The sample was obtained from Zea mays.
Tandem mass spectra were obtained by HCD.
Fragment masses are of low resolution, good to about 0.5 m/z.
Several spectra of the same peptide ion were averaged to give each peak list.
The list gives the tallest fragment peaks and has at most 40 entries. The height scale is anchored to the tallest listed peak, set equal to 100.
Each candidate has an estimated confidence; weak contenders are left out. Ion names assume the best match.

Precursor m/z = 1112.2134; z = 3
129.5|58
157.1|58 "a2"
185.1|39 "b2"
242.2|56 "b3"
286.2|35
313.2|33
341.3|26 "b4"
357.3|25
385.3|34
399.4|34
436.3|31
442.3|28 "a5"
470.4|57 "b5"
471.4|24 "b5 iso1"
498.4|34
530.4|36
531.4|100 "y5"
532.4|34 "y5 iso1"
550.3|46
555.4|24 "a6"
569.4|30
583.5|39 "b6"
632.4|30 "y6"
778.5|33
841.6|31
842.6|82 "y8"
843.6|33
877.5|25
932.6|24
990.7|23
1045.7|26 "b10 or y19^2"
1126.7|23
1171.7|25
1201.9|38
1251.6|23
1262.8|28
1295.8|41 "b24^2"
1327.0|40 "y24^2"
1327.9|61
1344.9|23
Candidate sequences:
* AIGVELVSM(+15.99)EEAMTTADFISLHMPLTPATDK | 40%
* AIGVELVSMEEAMTTADFISLHM(+15.99)PLTPATDK | 25%
* AIGVELVSMEEAM(+15.99)TTADFISLHMPLTPATDK | 20%